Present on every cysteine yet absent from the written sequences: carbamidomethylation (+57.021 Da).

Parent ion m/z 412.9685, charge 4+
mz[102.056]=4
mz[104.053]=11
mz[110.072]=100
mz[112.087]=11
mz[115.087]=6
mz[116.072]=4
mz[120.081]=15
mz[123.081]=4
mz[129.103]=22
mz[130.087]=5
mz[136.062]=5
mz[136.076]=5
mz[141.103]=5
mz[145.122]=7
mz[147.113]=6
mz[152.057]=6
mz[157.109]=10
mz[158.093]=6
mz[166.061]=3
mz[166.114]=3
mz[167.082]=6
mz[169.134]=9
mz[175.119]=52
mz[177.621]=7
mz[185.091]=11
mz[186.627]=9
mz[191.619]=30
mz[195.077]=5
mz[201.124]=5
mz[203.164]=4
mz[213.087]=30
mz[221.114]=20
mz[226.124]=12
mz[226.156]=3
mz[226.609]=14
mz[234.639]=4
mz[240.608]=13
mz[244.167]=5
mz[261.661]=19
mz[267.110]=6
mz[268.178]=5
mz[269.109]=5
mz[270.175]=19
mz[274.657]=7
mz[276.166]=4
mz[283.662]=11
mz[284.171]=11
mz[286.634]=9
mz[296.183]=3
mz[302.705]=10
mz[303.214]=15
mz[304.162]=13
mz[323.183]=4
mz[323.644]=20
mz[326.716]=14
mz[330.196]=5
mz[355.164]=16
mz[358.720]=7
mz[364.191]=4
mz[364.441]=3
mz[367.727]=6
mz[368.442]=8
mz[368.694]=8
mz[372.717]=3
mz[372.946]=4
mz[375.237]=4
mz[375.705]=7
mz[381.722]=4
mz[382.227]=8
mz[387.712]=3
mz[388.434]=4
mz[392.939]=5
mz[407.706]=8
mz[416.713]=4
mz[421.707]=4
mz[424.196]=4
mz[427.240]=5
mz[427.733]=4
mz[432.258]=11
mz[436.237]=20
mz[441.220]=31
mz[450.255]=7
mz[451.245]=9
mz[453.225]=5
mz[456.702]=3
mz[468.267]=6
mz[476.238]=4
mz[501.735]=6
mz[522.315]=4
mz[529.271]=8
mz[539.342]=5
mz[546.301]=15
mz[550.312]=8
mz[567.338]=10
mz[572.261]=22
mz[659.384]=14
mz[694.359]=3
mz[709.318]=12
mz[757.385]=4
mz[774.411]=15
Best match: KRNS[+79.9663]VIPDLNEKR (confidence 0.99)
Modifications: phosphorylation on S4
Molecular formula: C66H118N23O24P
Error: -0.5 ppm
Explained intensity: 23%
Bonds covered: 7 of 12
Precursor neutral mass: 1647.845 Da
Annotated peaks:
- y(1), 175.119
- y(7)(2+), 436.237
- y(2), 303.214
- y(6), 774.411
- y(4), 546.301
- y(5), 659.384
- b(5)-98(2+), 284.171
- immonium R-17, 112.087
- y(3), 432.258
- y(1)-18, 157.109
- b(5)-98, 567.338
- y(4)-17, 529.271
- b(4)-98, 468.267
- y(1)-17, 158.093
- b(2)-17, 268.178
- y(5)(2+), 330.196
- immonium E, 102.056
- y(6)-17, 757.385
- b(4)-98(2+), 234.639
- y(6)(2+), 387.712

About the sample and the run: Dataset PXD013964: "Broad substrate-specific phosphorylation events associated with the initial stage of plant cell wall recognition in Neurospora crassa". The sample material stems from Neurospora crassa. Recorded for this sample: strain: FGSC 2489; genotype: wild type; medium: Vogel's salts, pre-grown on 2% sucrose; treatment: glucomannodextrins; dose: 2 mM; time: 2 minute; extract: IMAC phosphopeptide enrichment. Measurements were performed with Q Exactive as the instrument.